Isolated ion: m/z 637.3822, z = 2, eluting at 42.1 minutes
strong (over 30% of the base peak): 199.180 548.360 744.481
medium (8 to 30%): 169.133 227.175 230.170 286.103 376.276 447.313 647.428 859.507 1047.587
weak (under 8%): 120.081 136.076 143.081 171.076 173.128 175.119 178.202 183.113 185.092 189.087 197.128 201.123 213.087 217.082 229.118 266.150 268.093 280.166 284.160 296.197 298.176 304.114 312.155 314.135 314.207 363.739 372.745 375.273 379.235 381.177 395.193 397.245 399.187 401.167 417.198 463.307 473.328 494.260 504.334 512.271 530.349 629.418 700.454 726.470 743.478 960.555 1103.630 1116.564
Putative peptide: LLSTDPVTAK[TMT6plex]
Estimated confidence: almost certain
Molecular formula: C54[13C]4H101N12[15N]O18; Calculated monoisotopic mass: 1272.7492 Da; Intensity explained: 92%; Cleavages seen: 8 of 9; Source protein: AP-2 complex subunit beta (Ap2b1, Q9DBG3); Residues: 529-538; Species: Mus musculus; Observed mass: 1272.750 Da; Order not shown by the fragments: none
Fragment matches:
169.133: int PV-CO
171.076: int ST-H2O
173.128: int LS-CO
183.113: int LS-H2O
185.092: int DP-CO
189.087: int ST
197.128: int PV
199.180: a2
201.123: int LS
213.087: int DP
217.082: int TD
227.175: b2
230.170: whole tag
280.166: int PVT-H2O
286.103: int STD-H2O
296.197: b3-H2O
298.176: int PVT
304.114: int STD
312.155: int DPV
314.135: int TDP
314.207: b3
363.739: y5-H2O^2
372.745: y5^2
376.276: y1
397.245: b4-H2O
401.167: int STDP
417.198: int LSTD
447.313: y2
512.271: b5-H2O
530.349: y3-H2O
548.360: y3
629.418: y4-H2O
647.428: y4
726.470: y5-H2O
744.481: y5
859.507: y6
960.555: y7
1047.587: y8

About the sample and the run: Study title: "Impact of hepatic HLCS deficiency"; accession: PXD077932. Sample origin: Mus musculus. The sample: run type: fraction series; material: liver; genotype: Hlcs floxed; time: 24 h fasted; tmt mix: eGFP-injected control and iCre-injected Hlcs liver knockout; fraction: 14. Proteins were proteolysed with trypsin. Instrument = Orbitrap Fusion Lumos; fragmentation = HCD.